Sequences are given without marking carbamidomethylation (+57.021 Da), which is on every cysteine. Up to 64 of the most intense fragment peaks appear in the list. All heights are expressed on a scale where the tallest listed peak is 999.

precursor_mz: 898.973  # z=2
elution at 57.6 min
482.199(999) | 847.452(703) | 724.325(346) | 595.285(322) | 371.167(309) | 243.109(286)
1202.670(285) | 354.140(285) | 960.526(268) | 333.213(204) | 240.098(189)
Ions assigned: 333.213 -> y3; 847.452 -> y8; 960.526 -> y9; 1202.670 -> y11; 240.098 -> b2; 354.140 -> b3; 482.199 -> b4; 595.285 -> b5; 724.325 -> b6; 243.109 -> int(QN); 371.167 -> int(QNQ)
Match: (pyro)-QQNQIELIASENIVSK (confidence 0.99)
Mods: cyclisation to pyroglutamate on the N-terminus; Chemical formula: C77H129N21O28; Share of listed intensity explained: 100%; Observed mass: 1795.931 Da; Order taken from the database: Q1-Q2, A9-I13, V14-K16

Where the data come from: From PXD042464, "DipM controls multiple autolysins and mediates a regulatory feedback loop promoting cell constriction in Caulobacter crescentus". In terms of species, the sample is from Caulobacter vibrioides. Formaldehyde-crosslinked cells grown in M2G with xylose were lysed (French press, Triton X-100), anti-FLAG magnetic bead pull-down, on-bead trypsin digestion, C18 cleanup, LC-MS/MS on Q Exactive Plus. Conditions of this sample: strain: NA1000 derivative; material: cells; extract: anti-FLAG co-immunoprecipitation after formaldehyde crosslinking. Digested with trypsin. Setup: Q Exactive Plus, HCD.